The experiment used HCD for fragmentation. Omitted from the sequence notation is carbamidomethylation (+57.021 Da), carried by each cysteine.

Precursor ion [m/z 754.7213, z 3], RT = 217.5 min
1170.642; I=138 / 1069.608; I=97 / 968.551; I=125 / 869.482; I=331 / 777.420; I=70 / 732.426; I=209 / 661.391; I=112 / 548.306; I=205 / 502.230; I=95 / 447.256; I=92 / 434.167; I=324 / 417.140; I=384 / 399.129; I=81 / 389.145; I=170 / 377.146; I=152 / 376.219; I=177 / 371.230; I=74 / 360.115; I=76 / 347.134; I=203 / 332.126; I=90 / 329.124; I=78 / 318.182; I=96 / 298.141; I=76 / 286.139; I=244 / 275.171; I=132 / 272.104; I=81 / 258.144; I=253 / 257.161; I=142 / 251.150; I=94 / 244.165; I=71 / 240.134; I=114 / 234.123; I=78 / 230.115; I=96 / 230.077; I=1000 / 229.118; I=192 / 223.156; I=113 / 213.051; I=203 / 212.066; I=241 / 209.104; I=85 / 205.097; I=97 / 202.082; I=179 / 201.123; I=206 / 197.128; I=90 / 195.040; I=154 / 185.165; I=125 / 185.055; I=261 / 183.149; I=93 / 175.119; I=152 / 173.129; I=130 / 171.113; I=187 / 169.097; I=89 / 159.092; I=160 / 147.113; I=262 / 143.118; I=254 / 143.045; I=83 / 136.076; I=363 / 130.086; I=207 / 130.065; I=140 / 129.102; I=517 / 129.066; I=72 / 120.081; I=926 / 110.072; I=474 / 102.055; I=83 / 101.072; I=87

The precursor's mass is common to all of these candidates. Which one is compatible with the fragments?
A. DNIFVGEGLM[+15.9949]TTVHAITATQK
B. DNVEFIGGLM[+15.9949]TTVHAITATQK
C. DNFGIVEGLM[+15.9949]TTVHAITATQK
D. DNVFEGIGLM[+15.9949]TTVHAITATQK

C, which is DNFGIVEGLM[+15.9949]TTVHAITATQK. In terms of matched b and y ions, the counts are 12 for A, 12 for B, 14 for C and 12 for D.

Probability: 0.99
Peak labels: 147.113 is y1 +K, 275.171 is y2 +Q, 376.219 is y3 +T, 447.256 is y4 +A, 548.306 is y5 +T, 661.391 is y6 +I, 732.426 is y7 +A, 869.482 is y8 +H, 968.551 is y9 +V, 1069.608 is y10 +T, 1170.642 is y11 +T, 230.077 is b2 +DN, 377.146 is b3 +F, 434.167 is b4 +G, 129.102 is y1-18, 130.086 is y1-17, 257.161 is y2-18, 258.144 is y2-17, 212.066 is b2-18, 213.051 is b2-17, 360.115 is b3-17, 417.140 is b4-17, 202.082 is a2, 143.118 is internal GI-28, 171.113 is internal GI, 173.129 is internal TV-28, 201.123 is internal TV, 205.097 is internal FG, 209.104 is internal HA, 229.118 is internal VE, 230.115 is internal TQ, 286.139 is internal VEG, 318.182 is internal FGI, 101.072 is immonium Q, 102.055 is immonium E, 110.072 is immonium H, 120.081 is immonium F